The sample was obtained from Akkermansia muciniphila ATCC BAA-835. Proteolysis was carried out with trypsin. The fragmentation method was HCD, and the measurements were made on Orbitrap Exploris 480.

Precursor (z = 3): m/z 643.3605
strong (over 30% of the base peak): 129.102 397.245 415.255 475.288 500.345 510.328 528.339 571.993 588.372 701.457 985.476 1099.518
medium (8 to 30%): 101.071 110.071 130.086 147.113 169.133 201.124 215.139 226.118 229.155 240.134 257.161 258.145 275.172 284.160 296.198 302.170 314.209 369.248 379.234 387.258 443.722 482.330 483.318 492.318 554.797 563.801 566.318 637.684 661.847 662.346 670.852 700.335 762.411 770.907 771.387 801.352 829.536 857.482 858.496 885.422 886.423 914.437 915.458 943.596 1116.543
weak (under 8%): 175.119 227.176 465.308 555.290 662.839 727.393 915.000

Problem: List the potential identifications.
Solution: VDWRDELANKLISIQK
Confidence: very strong

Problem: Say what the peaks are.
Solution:
101.071 → imm. Q
129.102 → y1-H2O
130.086 → y1-NH3
147.113 → y1
257.161 → y2-H2O
258.145 → y2-NH3
275.172 → y2
296.198 → int(LIS-H2O)
314.209 → int(LIS)
475.288 → y4
571.993 → y14 3+
588.372 → y5
637.684 → prec-NH3 3+
661.847 → b11-H2O 2+
662.346 → b11-NH3 2+
670.852 → b11 2+
701.457 → y6
727.393 → b12 2+
770.907 → b13 2+
801.352 → b6
857.482 → y14 2+
914.437 → b7
915.000 → y15 2+
943.596 → y8
985.476 → b8
1099.518 → b9